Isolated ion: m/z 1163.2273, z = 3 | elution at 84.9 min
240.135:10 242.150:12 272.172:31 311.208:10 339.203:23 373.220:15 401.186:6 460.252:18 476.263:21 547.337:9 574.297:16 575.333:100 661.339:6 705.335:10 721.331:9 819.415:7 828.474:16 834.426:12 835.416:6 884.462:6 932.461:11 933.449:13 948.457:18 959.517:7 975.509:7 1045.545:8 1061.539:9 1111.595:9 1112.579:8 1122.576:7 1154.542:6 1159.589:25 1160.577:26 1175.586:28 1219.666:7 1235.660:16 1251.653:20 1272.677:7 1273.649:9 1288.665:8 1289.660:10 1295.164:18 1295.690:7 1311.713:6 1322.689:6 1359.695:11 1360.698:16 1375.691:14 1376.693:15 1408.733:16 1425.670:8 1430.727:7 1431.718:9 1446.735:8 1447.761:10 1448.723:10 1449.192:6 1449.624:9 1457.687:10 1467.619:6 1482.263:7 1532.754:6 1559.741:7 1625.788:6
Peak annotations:
575.333 → b6
272.172 → y2
1175.586 → y10
339.203 → int. VPAA
476.263 → b5
948.457 → y8
460.252 → y4
1235.660 → b12
828.474 → b9
574.297 → y5
373.220 → y3
1376.693 → y12 13C
1375.691 → y12
242.150 → int. AAV
1457.687 → b28++
1289.660 → y11 13C
240.135 → int. PAA
721.331 → y6
547.337 → a6
1061.539 → y9
1288.665 → y11
1446.735 → y13
975.509 → b10
1122.576 → b11
401.186 → int. PGVM(+15.99)
661.339 → int. PGVM(+15.99)FL
884.462 → y8-CH4SO
1322.689 → b13
1449.192 → b28-NH3++
Putative peptide: HVPAAVPGVM(+15.99)FLSGGMSEEEASINLNLM(+15.99)NSTPR
Certainty: 95%
Not ruled out: none close
Molecular formula: C148H239N41O50S3
Calculated monoisotopic mass: 3486.6582 Da
Bonds covered: 18 of 32
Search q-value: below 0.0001

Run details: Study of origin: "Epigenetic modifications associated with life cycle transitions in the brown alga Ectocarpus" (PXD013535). The biological source of the sample is Ectocarpus siliculosus. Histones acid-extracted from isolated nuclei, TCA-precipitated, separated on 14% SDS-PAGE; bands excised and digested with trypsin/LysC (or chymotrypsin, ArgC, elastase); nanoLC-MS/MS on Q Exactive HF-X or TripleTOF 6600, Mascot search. Digestion of the proteins employed trypsin. The fragmentation method was HCD, and the measurements were made on Q Exactive HF-X.